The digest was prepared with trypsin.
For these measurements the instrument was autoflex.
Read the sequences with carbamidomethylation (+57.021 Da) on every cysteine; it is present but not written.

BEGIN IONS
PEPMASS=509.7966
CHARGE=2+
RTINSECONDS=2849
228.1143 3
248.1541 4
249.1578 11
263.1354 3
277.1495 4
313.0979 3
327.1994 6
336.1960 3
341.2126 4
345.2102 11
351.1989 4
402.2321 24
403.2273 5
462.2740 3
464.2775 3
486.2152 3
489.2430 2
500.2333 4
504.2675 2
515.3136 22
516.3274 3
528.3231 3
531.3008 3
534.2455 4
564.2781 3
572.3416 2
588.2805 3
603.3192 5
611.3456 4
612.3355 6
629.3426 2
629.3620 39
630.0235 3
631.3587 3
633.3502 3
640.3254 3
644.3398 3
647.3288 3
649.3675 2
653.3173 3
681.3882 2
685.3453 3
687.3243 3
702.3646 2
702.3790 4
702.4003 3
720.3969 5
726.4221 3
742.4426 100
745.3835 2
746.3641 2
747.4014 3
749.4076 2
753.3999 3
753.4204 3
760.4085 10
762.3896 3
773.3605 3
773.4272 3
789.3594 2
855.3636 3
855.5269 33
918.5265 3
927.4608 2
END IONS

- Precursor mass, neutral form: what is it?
  Using (m/z − 1.00728) × 2, the mass is 1017.579 Da.

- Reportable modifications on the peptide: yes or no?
  No.

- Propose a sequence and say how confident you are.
  YLLNIGPTK
Conf.: secure

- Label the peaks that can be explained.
  y2 = 248.1541 | a2 = 249.1578 | b2 = 277.1495 | y3-H2O = 327.1994 | y3 = 345.2102 | y4 = 402.2321 | y5 = 515.3136 | y6-H2O = 611.3456 | y6-NH3 = 612.3355 | y6 = 629.3620 | y7 = 742.4426 | b7-H2O = 753.4204 | y8 = 855.5269